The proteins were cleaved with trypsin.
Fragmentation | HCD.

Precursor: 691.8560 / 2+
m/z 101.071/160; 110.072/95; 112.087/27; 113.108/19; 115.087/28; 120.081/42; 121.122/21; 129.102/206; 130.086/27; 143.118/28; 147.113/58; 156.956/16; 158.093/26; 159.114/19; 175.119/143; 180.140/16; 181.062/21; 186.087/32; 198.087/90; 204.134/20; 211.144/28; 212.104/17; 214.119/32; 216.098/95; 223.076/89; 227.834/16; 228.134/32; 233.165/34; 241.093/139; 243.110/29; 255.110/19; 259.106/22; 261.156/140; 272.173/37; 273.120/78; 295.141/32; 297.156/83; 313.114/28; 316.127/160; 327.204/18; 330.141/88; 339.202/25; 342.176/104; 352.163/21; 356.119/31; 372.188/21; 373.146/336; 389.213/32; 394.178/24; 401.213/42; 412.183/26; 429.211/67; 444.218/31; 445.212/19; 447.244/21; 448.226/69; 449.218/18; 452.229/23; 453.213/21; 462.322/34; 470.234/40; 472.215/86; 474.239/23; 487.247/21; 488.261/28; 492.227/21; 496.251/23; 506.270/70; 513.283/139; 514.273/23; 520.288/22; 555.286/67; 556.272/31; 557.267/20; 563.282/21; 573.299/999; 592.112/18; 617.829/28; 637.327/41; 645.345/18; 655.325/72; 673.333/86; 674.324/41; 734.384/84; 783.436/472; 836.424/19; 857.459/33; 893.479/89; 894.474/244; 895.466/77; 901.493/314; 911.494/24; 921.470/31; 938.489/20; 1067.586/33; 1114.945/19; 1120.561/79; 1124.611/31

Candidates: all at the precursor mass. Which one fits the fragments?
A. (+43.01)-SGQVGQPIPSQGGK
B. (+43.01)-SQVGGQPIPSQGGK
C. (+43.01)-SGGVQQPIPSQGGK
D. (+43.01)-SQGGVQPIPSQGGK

The answer is D, (+43.01)-SQGGVQPIPSQGGK.

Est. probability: 0.99
Peak assignments: y1 = 147.113 | y2 = 204.134 | y3 = 261.156 | y4 = 389.213 | y6 = 573.299 | y8 = 783.436 | y9 = 911.494 | y11 = 1067.586 | y12 = 1124.611 | b2 = 259.106 | b3 = 316.127 | b4 = 373.146 | b5 = 472.215 | y1-H2O = 129.102 | y1-NH3 = 130.086 | y4-NH3 = 372.188 | y6-H2O = 555.286 | y6-NH3 = 556.272 | y9-H2O = 893.479 | y9-NH3 = 894.474 | y9-H2O++ = 447.244 | y13-H2O++ = 617.829 | b2-H2O = 241.093 | b4-NH3 = 356.119 | a5 = 444.218 | internal QG-CO = 158.093 | internal QG = 186.087 | internal SQ-H2O = 198.087 | internal PI = 211.144 | internal GGV = 214.119 | internal SQ = 216.098 | internal VQ = 228.134 | internal QGG = 243.110 | internal SQG-H2O = 255.110 | internal SQG = 273.120 | internal SQGG = 330.141 | internal QPI = 339.202 | internal QGGV = 342.176 | imm(Q) = 101.071